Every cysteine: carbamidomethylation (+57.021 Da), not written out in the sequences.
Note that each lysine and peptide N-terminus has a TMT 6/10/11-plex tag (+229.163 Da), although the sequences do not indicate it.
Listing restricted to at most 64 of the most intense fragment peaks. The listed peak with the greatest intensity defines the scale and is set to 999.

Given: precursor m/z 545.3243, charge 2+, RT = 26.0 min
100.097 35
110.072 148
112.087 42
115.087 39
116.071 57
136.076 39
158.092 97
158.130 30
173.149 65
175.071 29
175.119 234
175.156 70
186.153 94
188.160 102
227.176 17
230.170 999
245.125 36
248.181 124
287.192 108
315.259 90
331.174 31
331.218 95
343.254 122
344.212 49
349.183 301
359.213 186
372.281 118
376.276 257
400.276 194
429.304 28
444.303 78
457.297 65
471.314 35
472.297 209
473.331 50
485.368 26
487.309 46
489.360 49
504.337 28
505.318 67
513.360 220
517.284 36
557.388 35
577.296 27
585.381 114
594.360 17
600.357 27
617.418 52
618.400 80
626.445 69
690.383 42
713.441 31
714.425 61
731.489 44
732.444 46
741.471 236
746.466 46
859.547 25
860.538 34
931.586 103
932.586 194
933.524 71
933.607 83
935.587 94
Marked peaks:
ion	m/z
y1 +R	175.12
y3 +SS	349.18
y5 +LD	577.30
y6 +L	690.38
b1 +G	287.19
b2 +I	400.28
b3 +L	513.36
b4 +L	626.45
b5 +D	741.47
y1-17	158.09
y2-17	245.13
y3-18	331.17
a2	372.28
a3	485.37
Imm-R-17	112.09
whole tag	230.17
Call: GILLDSSR, almost certain
Monoisotopic mass: 1088.6393 Da; Error: -4.8 ppm; Intensity explained: 44%; Backbone bonds with an ion: 6 of 7; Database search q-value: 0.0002; From protein: Beta-hexosaminidase (hexb, A0A8M2BJ34); Residues: 186-193; Observed mass: 1088.634 Da

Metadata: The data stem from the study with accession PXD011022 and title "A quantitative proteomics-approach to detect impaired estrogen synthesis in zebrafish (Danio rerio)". Species sampled: Danio rerio. The sample: material: testis; time: 21 days exposure. Enzyme used for proteolysis: trypsin. Spectrometer: Q Exactive.